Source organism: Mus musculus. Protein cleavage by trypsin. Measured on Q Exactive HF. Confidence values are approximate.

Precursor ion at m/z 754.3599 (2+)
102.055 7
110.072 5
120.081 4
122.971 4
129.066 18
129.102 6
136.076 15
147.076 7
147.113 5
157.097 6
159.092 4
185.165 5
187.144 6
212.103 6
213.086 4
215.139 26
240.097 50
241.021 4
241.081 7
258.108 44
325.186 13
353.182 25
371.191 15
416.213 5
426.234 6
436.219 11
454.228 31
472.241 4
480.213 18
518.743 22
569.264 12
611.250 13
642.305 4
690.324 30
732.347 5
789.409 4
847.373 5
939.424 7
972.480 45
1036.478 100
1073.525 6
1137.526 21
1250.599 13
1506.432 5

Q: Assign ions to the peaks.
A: y1 +K = 147.113; y4 +GM[Oxidation]E = 480.213; y5 +M = 611.250; y8 +SQL = 939.424; y9 +P = 1036.478; y9++ = 518.743; y10 +T = 1137.526; y10++ = 569.264; y11 +L = 1250.599; b2 +EQ = 258.108; b3 +L = 371.191; b4 +T = 472.241; y1-H2O = 129.102; y4-CH4SO = 416.213; y9-CH4SO = 972.480; y10-CH4SO = 1073.525; b2-H2O = 240.097; b2-NH3 = 241.081; b3-H2O = 353.182; b4-H2O = 454.228; a1 = 102.055; int(LT-CO) = 187.144; int(LT) = 215.139; int(PSQL) = 426.234

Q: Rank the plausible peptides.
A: EQLTPSQLMGM[Oxidation]EK
Conf.: near certain

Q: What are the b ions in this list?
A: b2, b3 and b4.

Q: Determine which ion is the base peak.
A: mz=1036.478; ion=y9; description=the last 9 residues (PSQLMGMEK), charge 1+